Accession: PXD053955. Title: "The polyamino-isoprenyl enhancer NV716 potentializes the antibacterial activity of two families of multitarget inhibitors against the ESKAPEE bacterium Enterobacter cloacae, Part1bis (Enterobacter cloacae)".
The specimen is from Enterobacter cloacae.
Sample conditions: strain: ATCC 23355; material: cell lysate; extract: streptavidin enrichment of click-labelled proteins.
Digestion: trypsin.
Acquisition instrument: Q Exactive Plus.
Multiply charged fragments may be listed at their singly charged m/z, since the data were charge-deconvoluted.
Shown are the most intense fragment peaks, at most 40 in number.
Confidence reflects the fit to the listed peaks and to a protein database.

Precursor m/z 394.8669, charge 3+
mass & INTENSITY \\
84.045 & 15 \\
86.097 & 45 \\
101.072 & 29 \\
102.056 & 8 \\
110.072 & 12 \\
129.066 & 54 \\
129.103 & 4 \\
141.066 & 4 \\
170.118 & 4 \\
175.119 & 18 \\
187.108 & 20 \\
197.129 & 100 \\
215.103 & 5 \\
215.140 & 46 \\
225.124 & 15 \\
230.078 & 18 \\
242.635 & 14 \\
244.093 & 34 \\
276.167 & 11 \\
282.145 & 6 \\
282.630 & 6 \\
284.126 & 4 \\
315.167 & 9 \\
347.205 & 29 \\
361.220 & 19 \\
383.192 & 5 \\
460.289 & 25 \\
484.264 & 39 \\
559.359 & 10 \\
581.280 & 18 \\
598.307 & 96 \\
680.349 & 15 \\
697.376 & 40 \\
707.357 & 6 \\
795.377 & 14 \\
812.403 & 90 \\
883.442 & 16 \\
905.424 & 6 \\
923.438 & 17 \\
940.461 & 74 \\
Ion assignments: [(598.307, "y5+"), (812.403, "y7+"), (940.461, "y9+"), (129.066, "internal-GA"), (215.140, "a2+"), (86.097, "Imm-L/I"), (697.376, "y6+"), (484.264, "y4+"), (244.093, "internal-GAD"), (101.072, "internal-GA-CO"), (347.205, "y3+"), (187.108, "internal-DV-CO"), (175.119, "y1+"), (581.280, "y5-NH3+"), (923.438, "y9-NH3+"), (883.442, "y8+"), (84.045, "Imm-E-H2O"), (680.349, "y6-NH3+"), (225.124, "b2-H2O+"), (795.377, "y7-NH3+"), (242.635, "y4++"), (110.072, "Imm-H"), (276.167, "y2+"), (102.056, "a1+"), (282.145, "b3-H2O+"), (215.103, "internal-DV")]
Interpretation: EIGADVNHATR
Estimated probability: 99%
Modifications: none
Calculated monoisotopic mass: 1181.5789 Da
From protein: Glycine--tRNA ligase beta subunit (glyS, A0AB37VI91)
Residues: 378-388
Species: Enterobacter cloacae
Measured neutral mass: 1181.579 Da
Stretches of unproven order: E1-I2